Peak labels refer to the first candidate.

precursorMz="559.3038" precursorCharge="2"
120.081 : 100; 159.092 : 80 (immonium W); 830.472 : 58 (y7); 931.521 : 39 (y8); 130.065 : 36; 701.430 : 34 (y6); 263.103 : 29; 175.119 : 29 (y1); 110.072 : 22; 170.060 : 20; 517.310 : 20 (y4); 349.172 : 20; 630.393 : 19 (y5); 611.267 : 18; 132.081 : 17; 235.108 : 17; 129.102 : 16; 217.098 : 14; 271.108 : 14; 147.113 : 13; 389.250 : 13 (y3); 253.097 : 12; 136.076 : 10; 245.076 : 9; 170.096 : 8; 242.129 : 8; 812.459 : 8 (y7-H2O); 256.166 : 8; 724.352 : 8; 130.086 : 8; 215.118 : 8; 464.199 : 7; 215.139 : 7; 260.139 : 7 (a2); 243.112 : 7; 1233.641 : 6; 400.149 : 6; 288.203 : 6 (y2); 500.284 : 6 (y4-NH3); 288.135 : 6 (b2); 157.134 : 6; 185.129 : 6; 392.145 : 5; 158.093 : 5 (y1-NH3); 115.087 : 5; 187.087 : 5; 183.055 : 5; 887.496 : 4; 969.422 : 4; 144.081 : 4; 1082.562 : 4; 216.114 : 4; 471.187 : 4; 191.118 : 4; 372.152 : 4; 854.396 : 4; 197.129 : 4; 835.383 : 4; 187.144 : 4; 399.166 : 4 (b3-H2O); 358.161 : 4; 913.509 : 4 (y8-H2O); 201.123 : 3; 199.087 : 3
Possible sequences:
#1 WTEALQTLR 99%
Theoretical neutral mass: 1116.5928 Da
Error: +0.3 ppm
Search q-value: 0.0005
Measured neutral mass: 1116.593 Da
Order taken from the database: none

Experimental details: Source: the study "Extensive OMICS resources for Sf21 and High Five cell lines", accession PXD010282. The study covers Spodoptera frugiperda and Trichoplusia ni. The sample: strain: Sf21; material: cells; extract: tryptic peptides, high pH reversed-phase prefractionated; method: MaxQuant Andromeda peak list, HCD FTMS. Digestion enzyme: trypsin. The software merged each recognised isotope cluster into one peak at charge 1.